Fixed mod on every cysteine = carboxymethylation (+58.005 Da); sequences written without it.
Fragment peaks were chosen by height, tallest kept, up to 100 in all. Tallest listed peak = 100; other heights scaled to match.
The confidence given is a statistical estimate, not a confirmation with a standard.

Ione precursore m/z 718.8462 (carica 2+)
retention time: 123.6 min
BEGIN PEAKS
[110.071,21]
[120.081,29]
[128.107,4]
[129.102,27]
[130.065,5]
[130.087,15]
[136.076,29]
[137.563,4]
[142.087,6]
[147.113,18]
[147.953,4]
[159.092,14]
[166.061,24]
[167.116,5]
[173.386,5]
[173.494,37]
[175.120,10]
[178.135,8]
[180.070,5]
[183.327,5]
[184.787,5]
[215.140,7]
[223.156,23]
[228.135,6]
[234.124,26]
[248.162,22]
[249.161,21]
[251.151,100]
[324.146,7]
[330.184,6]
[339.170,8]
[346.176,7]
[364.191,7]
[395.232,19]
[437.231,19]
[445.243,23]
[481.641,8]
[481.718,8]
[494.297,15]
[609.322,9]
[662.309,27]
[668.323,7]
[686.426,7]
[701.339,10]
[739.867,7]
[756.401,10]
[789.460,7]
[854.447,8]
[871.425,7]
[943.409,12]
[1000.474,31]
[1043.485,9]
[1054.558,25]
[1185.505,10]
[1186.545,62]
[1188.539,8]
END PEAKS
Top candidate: LHWEDFDVFTK
Assignment confidence: very high, 99%
Elemental formula: C69H93N15O19; Calculated mass: 1435.6772 Da; Error: +0.4 ppm; Backbone bonds with an ion: 10 of 10; Source protein: Synaptojanin-2 (SYNJ2, O15056); Protein's organism: Homo sapiens; Precursor neutral mass: 1435.678 Da
Peak labels: 110.071 -> imm H; 120.081 -> imm F; 129.102 -> y1-H2O; 130.087 -> y1-NH3; 147.113 -> y1; 159.092 -> imm W; 223.156 -> a2; 248.162 -> y2; 251.151 -> b2; 324.146 -> internal HW; 395.232 -> y3; 437.231 -> b3; 494.297 -> y4; 609.322 -> y5; 662.309 -> y10²⁺; 756.401 -> y6; 871.425 -> y7; 943.409 -> b7; 1000.474 -> y8; 1186.545 -> y9

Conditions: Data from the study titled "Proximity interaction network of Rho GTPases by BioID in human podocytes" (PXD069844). Species: Homo sapiens. Enzyme: trypsin. The experiment used Orbitrap Fusion as its mass spectrometer.